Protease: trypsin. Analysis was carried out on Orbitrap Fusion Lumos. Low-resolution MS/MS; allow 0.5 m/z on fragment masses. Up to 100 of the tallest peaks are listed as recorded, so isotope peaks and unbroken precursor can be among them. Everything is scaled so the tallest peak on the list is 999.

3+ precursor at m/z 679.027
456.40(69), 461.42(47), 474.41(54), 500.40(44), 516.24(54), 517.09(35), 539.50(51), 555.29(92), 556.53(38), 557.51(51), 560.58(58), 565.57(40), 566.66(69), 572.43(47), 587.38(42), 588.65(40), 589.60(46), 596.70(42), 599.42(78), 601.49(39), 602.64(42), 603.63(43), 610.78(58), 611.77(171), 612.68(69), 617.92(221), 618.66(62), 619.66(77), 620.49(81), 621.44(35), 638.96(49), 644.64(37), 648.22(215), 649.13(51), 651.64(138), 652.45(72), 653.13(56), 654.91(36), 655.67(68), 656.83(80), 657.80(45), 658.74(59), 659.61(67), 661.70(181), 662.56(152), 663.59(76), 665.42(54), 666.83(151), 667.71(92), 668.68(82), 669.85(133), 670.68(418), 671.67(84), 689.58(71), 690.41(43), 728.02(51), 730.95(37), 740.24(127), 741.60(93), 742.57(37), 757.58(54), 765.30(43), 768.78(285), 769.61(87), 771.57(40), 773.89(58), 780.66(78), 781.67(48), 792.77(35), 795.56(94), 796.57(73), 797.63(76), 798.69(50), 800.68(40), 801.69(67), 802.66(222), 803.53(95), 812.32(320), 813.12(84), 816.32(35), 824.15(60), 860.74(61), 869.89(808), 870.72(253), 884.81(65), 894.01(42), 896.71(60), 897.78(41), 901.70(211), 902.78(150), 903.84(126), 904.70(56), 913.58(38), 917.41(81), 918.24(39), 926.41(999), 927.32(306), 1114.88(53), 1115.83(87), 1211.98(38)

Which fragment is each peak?
565.57,y5
648.22,y11++
740.24,y13++
768.78,y14++
812.32,y15++
869.89,y16++
926.41,y17++
617.92,y17+++
500.40,b5
670.68,b7
741.60,b8
917.41,y17-H2O++ or y8
671.67,b7 isotope
742.57,b8 isotope

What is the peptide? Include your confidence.
ALIDSGLAYTIVRPGGM[+15.9949]ER
ID confidence: 98%

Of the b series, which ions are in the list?
b5, b7 and b8.

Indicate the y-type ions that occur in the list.
y5, y11, y13, y14, y15, y16 and y17.